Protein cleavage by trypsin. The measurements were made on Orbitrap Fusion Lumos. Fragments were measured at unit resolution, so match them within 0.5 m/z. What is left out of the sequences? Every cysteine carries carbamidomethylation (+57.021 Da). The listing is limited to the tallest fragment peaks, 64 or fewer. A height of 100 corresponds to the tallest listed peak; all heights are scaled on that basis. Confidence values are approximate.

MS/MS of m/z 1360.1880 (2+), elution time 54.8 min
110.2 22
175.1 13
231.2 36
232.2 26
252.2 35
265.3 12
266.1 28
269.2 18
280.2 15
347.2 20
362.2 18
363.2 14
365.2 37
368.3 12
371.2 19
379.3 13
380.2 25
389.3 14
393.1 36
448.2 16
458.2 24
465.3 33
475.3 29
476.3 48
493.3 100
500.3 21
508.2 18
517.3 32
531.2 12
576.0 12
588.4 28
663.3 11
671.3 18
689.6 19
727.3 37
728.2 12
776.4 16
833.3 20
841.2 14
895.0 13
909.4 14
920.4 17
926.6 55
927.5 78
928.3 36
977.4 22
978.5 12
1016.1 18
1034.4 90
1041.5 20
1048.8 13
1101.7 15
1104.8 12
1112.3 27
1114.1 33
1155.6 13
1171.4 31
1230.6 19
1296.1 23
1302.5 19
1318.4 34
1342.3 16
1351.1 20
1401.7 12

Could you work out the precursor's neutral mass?
2718.361 Da, obtained as 2 × (m/z − 1.00728).

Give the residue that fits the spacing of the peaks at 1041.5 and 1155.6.
Observed 114.1, residue mass 114.0, matched to asparagine (N).

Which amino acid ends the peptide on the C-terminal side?
That is lysine (K).

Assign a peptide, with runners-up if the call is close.
- KHNLPHNSLNFVFHGGSGSTAQEIK, 99%

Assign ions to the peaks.
| m/z | ion |
|---|---|
| 110.2 | imm(H) |
| 266.1 | b2 |
| 362.2 | b3-H2O |
| 371.2 | y3-H2O |
| 380.2 | b3 |
| 389.3 | y3 |
| 465.3 | a4 |
| 475.3 | b4-H2O |
| 476.3 | b4-NH3 |
| 493.3 | b4 |
| 500.3 | y4-NH3 |
| 517.3 | y4 |
| 588.4 | y5 |
| 671.3 | y6-H2O |
| 727.3 | b6 |
| 728.2 | b6+i |
| 776.4 | y7 |
| 833.3 | y8 |
| 841.2 | b7 |
| 920.4 | y9 |
| 977.4 | y10 |
| 978.5 | y10+i |
| 1016.1 | b19(2+) |
| 1034.4 | y11 |
| 1041.5 | b9 |
| 1114.1 | y21(2+) |
| 1155.6 | b10 |
| 1171.4 | y12 |
| 1230.6 | b23(2+) |
| 1296.1 | y24(2+) |
| 1302.5 | b11 |
| 1318.4 | y13 |
| 1351.1 | precursor-H2O(2+) |
| 1401.7 | b12 |

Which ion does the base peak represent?
m/z 493.3: b4, the first 4 residues (KHNL), charge 1+.

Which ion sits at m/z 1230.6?
The peak at m/z 1230.6 belongs to b23(2+), i.e. the first 23 residues (KHNLPHNSLNFVFHGGSGSTAQE), charge 2+.

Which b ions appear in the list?
b2, b3, b4, b6, b7, b9, b10, b11, b12, b19 and b23.

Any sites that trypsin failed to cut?
Yes: after K1 (1 in all).